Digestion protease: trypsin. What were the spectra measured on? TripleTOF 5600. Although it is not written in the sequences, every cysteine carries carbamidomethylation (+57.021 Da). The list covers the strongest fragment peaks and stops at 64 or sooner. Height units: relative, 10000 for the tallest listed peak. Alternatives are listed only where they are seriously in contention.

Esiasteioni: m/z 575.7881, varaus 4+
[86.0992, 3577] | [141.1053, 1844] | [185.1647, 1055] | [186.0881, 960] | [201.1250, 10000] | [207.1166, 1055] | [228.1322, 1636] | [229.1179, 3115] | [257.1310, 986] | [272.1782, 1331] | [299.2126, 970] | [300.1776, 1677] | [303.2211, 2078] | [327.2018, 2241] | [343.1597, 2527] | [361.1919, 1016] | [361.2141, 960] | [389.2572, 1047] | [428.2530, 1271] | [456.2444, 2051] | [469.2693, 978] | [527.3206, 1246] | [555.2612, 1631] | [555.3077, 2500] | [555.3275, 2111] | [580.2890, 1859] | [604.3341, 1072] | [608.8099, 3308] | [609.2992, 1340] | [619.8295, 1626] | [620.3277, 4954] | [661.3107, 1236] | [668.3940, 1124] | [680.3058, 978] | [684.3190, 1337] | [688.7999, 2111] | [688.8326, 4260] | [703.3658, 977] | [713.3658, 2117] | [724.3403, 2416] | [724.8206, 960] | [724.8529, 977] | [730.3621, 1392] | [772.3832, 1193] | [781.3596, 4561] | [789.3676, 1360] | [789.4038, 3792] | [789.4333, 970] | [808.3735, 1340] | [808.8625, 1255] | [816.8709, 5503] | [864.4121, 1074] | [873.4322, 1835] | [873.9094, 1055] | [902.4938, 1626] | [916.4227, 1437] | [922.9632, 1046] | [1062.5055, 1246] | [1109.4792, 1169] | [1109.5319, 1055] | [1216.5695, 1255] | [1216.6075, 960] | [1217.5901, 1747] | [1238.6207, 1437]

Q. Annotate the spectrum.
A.
y6: 789.4038
y7 +I: 902.4938
y8 +C: 1062.5055
y9++ +P: 580.2890
y10 +G: 1216.6075
y10++: 608.8099
y11++ +C: 688.7999
y12++ +A: 724.3403
y13++ +N: 781.3596
y14++ +A: 816.8709
y16++ +VL: 922.9632
b2 +DL: 229.1179
b4 +GG: 343.1597
b5 +I: 456.2444
b6 +V: 555.3077
b7 +L: 668.3940
b13: 1238.6207
y6-NH3: 772.3832
y11-NH3++: 680.3058
y14-NH3++: 808.3735
y15-H2O++: 864.4121
a2: 201.1250
a5: 428.2530
a6: 527.3206
int AN: 186.0881
int LGG: 228.1322
int GGIV: 327.2018
immonium L/I: 86.0992

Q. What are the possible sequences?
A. DLGGIVLANACGPCIGQWDRK, very high, 99%

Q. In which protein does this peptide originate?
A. Aconitate hydratase, mitochondrial (ACO2, Q99798), residues 438 to 458.

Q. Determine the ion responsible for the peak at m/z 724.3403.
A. m/z 724.3403 is labelled y12++, which refers to the last 12 residues (ACGPCIGQWDRK), charge 2+.